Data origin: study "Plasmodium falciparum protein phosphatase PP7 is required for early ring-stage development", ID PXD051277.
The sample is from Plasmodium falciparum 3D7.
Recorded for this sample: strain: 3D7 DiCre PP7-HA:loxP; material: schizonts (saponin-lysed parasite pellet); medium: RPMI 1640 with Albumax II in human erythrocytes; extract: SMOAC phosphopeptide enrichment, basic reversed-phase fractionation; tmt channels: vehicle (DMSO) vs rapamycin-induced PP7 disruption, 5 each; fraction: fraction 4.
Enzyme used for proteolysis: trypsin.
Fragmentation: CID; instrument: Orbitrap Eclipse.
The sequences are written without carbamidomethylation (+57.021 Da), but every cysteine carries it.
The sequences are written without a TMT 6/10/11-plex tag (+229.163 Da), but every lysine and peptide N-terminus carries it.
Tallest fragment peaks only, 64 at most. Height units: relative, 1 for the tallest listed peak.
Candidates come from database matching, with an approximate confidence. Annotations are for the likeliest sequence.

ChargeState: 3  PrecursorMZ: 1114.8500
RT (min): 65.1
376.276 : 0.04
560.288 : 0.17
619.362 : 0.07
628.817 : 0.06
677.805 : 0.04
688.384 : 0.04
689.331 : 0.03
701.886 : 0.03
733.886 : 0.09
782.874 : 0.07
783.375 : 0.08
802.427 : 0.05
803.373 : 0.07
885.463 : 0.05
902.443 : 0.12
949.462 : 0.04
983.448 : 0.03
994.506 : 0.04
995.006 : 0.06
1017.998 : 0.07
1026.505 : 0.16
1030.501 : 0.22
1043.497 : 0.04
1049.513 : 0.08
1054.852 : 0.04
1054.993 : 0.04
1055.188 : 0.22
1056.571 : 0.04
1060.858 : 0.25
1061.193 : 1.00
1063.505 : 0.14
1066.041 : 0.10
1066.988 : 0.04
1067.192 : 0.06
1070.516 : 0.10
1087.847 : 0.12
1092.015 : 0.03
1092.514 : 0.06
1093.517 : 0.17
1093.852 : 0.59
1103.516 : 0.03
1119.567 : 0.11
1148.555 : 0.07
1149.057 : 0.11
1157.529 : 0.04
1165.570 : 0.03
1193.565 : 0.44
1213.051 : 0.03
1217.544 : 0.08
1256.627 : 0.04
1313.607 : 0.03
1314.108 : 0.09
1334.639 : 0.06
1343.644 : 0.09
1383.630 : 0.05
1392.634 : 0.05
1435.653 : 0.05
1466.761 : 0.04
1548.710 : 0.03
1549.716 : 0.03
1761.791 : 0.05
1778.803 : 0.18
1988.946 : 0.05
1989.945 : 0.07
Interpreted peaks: 376.28 y1; 560.29 b3; 619.36 y3; 628.82 y9-H3PO4(2+); 677.81 y9(2+); 688.38 y4-H3PO4; 689.33 b4; 733.89 y11-H3PO4(2+); 782.87 y11(2+); 783.38 y11(2+) M+1; 802.43 y5-H3PO4; 803.37 b5; 902.44 b6; 949.46 y6-H3PO4; 983.45 y15(2+); 1026.51 y17-H3PO4(2+); 1030.50 b7; 1054.99 b17-NH3(2+); 1063.51 b17(2+); 1066.99 y17-NH3(2+); 1092.02 b18(2+); 1092.51 b18(2+) M+1; 1093.52 p-CH4SO(3+); 1093.85 p-CH4SO(3+) M+1; 1119.57 y8-H3PO4; 1148.56 b19(2+); 1149.06 b19(2+) M+1; 1165.57 a8; 1193.57 b8; 1217.54 y8; 1256.63 y9-H3PO4; 1313.61 b22-H3PO4(2+); 1314.11 b22-H3PO4(2+) M+1; 1383.63 y22-NH3(2+); 1466.76 y11-H3PO4; 1548.71 b12; 1549.72 b12 M+1; 1761.79 b14-NH3; 1778.80 b14; 1988.95 b16; 1989.95 b16 M+1
Peptide: TNDENVQYPSGNTEPIHGIM[Oxidation]NS[Phospho]NEK
Probability correct: 99%
Runners-up: none
Modifications: oxidation on M20 and phosphorylation on S22 | Chemical formula: C131[13C]8H219N36[15N]2O53PS | Theoretical neutral mass: 3341.5277 Da | Precursor error: +0.1 ppm | Backbone bonds with an ion: 15 of 24 | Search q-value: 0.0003 | Source protein: K Homology domain-containing protein (PF3D7_1359600, A0A5K1K8U0) | Residues: 1561-1585 | Order not fixed by the main ion series: T1-D3, P9-S10, G11-N12, T13-E14, P15-I16, M20-S22, N23-E24